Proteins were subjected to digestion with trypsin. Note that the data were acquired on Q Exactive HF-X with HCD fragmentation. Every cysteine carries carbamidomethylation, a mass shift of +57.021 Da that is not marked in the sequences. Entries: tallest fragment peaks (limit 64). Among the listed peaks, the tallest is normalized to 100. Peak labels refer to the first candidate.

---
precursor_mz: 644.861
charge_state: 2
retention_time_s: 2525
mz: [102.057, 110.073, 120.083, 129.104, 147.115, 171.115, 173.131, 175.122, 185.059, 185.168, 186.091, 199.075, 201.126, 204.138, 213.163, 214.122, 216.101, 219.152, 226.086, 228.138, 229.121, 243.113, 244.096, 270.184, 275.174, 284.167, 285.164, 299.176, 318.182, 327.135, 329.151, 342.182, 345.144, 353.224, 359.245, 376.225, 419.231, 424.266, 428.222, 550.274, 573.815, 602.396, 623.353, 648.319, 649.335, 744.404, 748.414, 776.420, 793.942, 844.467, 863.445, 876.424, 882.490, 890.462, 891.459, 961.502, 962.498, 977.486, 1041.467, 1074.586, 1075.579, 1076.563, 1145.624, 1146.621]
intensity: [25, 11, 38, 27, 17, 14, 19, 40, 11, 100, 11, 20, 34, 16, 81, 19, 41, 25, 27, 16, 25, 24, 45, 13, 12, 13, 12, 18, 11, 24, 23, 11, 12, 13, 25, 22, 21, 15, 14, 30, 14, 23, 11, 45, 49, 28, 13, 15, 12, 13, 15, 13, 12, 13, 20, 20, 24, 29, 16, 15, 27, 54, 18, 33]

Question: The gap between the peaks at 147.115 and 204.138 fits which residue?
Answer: The gap is 57.023, which matches glycine (G), residue mass 57.021.

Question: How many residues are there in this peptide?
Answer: 12 amino acid residues.

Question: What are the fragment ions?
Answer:
129.104 → y1-H2O
147.115 → y1
185.168 → a2
204.138 → y2
213.163 → b2
318.182 → y3
329.151 → int. VND
419.231 → y4
428.222 → int. VVND
550.274 → y5
623.353 → b6-NH3
748.414 → y7
863.445 → y8
977.486 → y9
1076.563 → y10

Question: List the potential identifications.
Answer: {"IVVNDVVMTNGK": 0.99}
Likely interfering peptide: NETVGNAVALANKPNFDR (3+), giving y1 175.122, b2 244.096, b3 345.144, y5 648.319, y6 776.420, y7 890.462, y8 961.502, y9 1074.586, y10 1145.624